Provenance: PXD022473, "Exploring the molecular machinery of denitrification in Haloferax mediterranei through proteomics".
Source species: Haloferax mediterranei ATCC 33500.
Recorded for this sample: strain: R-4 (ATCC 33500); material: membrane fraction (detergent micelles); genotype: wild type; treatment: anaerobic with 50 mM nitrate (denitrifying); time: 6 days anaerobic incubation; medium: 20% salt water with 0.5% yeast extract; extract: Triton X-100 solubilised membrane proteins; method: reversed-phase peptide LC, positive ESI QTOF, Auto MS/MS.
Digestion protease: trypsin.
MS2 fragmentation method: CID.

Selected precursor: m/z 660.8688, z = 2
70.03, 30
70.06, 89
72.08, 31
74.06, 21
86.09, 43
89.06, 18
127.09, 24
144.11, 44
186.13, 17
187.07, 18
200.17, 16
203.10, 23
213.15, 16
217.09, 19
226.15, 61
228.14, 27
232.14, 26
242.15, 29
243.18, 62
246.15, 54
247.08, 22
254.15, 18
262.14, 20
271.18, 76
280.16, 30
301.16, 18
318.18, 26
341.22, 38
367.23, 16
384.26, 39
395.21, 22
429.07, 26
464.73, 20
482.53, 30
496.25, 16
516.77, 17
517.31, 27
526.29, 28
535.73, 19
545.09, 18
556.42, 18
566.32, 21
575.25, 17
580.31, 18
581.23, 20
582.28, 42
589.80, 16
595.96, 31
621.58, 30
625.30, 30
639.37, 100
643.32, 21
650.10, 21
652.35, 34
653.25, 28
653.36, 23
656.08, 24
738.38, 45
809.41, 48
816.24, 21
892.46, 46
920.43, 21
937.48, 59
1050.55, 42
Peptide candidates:
- K(+43.01)VLQALETYGR (prob. 0.85)
- none of these (prob. 0.15)
Modifications: carbamylation on K1
Precursor mass error: +2.5 ppm
Bonds covered: 8 of 10
Protein's organism: Haloferax mediterranei
Residues the ladder does not order: K1-V2, G10-R11
Marked peaks:
72.08  imm. V
74.06  imm. T
86.09  imm. L/I
232.14  y2
243.18  a2
254.15  b2-NH3
271.18  b2
341.22  internal-VLQ
367.23  b3-NH3
384.26  b3
395.21  y3
496.25  y4
516.77  y9-H2O²⁺
566.32  b5-NH3
625.30  y5
652.35  parent-NH3²⁺
738.38  y6
809.41  y7
920.43  y8-NH3
937.48  y8
1050.55  y9